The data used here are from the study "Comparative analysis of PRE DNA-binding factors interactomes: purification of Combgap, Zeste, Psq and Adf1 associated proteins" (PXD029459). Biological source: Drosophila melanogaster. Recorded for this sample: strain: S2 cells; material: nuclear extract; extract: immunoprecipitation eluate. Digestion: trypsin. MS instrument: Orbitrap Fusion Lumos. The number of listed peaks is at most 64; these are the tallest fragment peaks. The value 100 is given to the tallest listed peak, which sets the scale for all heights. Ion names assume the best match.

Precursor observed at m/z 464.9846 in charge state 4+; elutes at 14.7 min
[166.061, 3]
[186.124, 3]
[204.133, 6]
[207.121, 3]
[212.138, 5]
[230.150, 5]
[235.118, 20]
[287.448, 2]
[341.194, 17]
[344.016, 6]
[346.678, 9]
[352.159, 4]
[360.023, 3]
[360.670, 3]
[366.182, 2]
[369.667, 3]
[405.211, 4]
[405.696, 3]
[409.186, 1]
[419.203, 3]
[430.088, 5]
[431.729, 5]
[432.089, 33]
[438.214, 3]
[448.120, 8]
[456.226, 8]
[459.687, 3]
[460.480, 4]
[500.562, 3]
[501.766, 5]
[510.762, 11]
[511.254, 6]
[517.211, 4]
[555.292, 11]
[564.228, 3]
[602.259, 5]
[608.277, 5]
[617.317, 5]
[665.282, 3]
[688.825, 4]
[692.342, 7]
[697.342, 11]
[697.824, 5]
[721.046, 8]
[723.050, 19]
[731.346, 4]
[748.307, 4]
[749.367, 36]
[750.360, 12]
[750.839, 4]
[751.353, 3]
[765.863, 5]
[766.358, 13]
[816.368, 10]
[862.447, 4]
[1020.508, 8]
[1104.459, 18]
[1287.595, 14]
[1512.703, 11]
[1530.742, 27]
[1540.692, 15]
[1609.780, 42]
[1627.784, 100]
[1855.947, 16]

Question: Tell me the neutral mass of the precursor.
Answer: Multiplying (m/z − 1.00728) by 4 gives a neutral mass of 1855.909 Da.

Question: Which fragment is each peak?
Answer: 186.124: y2-H2O; 204.133: y2; 212.138: b2-H2O; 230.150: b2; 235.118: int(PH); 341.194: y3; 346.678: y6²⁺; 352.159: int(HVD); 360.670: b6-H2O²⁺; 366.182: y7-H2O²⁺; 369.667: b6²⁺; 419.203: b7²⁺; 431.729: y8²⁺; 438.214: y4-H2O; 456.226: y4; 460.480: precursor-H2O⁴⁺; 501.766: y10-H2O²⁺; 510.762: y10²⁺; 555.292: y5; 617.317: y12²⁺; 665.282: int(PHC(cam)NVG); 688.825: y13-NH3²⁺; 692.342: y6; 697.342: y13²⁺; 731.346: y7-H2O; 749.367: y7; 750.360: b14-NH3²⁺; 765.863: y14²⁺; 862.447: y8; 1020.508: y10; 1512.703: y14-H2O; 1530.742: y14; 1609.780: y15-H2O; 1627.784: y15

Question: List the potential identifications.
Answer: TKPHC(cam)NVGTIGHVDHGK (very high)

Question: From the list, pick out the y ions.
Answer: y2, y3, y4, y5, y6, y7, y8, y10, y12, y13, y14 and y15.

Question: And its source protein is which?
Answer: Elongation factor Tu (EfTuM, Q86NS6), residues 79 to 95; the same sequence is also encoded elsewhere (other genes: 1).

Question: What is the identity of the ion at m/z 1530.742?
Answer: m/z 1530.742, ion y14, the last 14 residues (HCNVGTIGHVDHGK), charge 1+.